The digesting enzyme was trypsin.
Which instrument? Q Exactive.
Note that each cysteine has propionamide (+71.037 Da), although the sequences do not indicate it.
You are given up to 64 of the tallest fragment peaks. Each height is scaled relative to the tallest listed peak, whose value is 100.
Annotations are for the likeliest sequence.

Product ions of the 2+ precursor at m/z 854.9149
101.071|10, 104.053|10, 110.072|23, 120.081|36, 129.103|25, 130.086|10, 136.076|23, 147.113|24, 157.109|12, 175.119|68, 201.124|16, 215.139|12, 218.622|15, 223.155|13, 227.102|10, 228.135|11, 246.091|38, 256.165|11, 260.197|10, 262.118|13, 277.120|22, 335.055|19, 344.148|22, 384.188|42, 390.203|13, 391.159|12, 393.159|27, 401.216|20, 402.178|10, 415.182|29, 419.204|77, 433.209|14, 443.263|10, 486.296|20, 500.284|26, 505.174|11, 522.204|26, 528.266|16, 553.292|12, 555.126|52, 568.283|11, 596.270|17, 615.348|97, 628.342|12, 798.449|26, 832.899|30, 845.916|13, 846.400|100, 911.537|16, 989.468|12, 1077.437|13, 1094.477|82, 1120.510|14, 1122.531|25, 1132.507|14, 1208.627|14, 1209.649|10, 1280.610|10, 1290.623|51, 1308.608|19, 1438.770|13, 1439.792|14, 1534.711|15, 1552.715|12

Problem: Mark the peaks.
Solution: 175.12 = y1 +R | 401.22 = y3 +PE | 615.35 = y5 +IT | 989.47 = y9 | 1120.51 = y10 +M | 1290.62 = y12 +AV | 1552.72 = y14 +FD | 419.20 = b3 +RFD | 1094.48 = b10 | 1308.61 = b12 +IT | 1534.71 = b14 +PE | 157.11 = y1-H2O | 384.19 = y3-NH3 | 402.18 = b3-NH3 | 1280.61 = a12 | 846.40 = precursor-NH3^2 | 215.14 = IT internal | 227.10 = PE internal | 433.21 = FDAV internal | 104.05 = immonium M | 120.08 = immonium F

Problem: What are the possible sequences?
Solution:
1) RFDAVMAGMDITPER (very strong)